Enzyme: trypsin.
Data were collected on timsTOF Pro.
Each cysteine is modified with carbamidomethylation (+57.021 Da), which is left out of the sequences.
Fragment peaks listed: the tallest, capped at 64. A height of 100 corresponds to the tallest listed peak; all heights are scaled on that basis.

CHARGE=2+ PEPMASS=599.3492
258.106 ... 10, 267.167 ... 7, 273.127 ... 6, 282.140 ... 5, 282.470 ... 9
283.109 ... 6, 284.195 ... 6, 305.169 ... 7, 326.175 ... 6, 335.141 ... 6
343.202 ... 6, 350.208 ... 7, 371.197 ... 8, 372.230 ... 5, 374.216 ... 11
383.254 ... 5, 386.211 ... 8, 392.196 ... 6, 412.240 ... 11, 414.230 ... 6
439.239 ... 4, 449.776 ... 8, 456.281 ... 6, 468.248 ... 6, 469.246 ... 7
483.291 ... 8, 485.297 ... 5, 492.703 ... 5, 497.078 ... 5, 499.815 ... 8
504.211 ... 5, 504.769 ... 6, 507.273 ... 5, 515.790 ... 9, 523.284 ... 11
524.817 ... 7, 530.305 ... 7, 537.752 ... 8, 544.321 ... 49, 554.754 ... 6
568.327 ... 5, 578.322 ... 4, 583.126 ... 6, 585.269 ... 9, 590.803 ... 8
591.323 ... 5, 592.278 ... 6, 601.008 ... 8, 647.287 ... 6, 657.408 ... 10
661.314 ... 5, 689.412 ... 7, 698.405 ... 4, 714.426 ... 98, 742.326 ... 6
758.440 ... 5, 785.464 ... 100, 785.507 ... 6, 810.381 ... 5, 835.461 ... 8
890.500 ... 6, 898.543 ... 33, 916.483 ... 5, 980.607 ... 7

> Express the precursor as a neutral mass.
By the relation M = (m/z − 1.00728) × 2, M is 1196.684 Da.

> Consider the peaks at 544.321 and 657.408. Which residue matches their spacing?
The gap equals 113.087 and corresponds to leucine or isoleucine (L/I), which has a residue mass of 113.084.

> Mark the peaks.
b3-H2O: 282.140
internal AVL: 284.195
y3: 374.216
y9^2: 449.776
b6-H2O: 523.284
y5: 544.321
y6: 657.408
y7: 714.426
y8: 785.464
y9: 898.543
y10-NH3: 980.607

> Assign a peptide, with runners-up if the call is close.
EAVLAGLGIAQR
ID confidence: high

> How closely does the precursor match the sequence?
By calculation the m/z is 599.3511, which means an error of -3.2 ppm.